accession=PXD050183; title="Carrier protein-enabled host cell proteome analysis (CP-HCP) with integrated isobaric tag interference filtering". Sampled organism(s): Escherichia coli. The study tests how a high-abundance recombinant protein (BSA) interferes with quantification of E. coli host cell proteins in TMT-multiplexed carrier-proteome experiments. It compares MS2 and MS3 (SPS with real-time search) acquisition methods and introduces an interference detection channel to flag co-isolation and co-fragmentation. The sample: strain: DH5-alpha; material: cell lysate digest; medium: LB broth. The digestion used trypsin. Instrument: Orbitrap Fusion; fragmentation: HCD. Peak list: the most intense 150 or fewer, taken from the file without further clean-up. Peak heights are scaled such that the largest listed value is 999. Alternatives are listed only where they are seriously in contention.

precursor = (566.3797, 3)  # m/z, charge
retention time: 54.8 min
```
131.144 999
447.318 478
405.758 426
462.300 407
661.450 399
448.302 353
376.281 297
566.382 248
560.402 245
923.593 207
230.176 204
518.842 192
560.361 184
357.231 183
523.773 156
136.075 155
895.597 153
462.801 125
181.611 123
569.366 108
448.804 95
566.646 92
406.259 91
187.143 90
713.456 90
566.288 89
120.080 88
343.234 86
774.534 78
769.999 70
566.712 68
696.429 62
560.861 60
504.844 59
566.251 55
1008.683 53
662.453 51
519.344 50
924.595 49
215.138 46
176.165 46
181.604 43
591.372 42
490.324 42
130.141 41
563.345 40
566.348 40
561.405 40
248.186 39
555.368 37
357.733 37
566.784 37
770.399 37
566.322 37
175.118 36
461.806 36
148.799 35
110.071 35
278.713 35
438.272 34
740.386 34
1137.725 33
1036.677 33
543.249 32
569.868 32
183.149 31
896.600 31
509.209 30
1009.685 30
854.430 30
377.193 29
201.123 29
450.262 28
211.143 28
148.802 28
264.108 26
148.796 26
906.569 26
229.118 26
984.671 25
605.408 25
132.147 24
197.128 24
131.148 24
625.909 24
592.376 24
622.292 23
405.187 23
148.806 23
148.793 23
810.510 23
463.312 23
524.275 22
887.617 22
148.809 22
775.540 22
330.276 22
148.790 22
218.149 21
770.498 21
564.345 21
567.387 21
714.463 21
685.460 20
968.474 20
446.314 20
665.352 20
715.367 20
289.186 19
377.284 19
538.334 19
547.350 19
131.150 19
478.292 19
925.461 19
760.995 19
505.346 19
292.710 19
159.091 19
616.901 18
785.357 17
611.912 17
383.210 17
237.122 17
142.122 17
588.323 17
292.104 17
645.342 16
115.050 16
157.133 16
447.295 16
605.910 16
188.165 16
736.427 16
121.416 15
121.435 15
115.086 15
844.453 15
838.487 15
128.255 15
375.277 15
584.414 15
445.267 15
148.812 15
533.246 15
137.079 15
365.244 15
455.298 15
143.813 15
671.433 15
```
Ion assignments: 130.14 is reporter, 131.14 is reporter, 131.15 is reporter, 131.15 is reporter, 132.15 is reporter+i, 183.15 is int PL-CO, 187.14 is int IT-CO, 197.13 is int IT-H2O, 201.12 is int VE-CO, 211.14 is int PL, 215.14 is int IT, 229.12 is int VE, 292.71 is b3^2, 357.23 is b4^2, 357.73 is b4^2+i, 376.28 is y1, 377.28 is y1+i, 405.76 is b5^2, 406.26 is b5^2+i, 447.32 is y2, 462.30 is b6^2, 462.80 is b6^2+i, 518.84 is b7^2, 519.34 is b7^2+i, 560.36 is b8-H2O^2, 560.40 is y3, 560.86 is b8-H2O^2+i, 561.41 is y3+i, 566.38 is parent^3, 566.71 is parent^3+i, 569.37 is b8^2, 569.87 is b8^2+i, 584.41 is b3, 616.90 is b9-H2O^2, 625.91 is b9^2, 661.45 is y4, 662.45 is y4+i, 685.46 is a4, 696.43 is b4-NH3, 713.46 is b4, 714.46 is b4+i, 774.53 is y5, 775.54 is y5+i, 810.51 is b5, 887.62 is y6, 895.60 is a6, 896.60 is a6+i, 906.57 is b6-NH3, 923.59 is b6, 924.60 is b6+i, 984.67 is y7, 1008.68 is a7, 1009.69 is a7+i, 1036.68 is b7, 1137.73 is b8
Suggested sequence: (+229.16)-RVVEPLITLAK(+229.16)
Posterior probability: 99%
Alternatives: none
Bonds covered: 8 of 10
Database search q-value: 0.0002
Protein: Large ribosomal subunit protein bL17 (rplQ, P0AG46)
Location: 46-56
Organism: Escherichia coli
Measured neutral mass: 1696.117 Da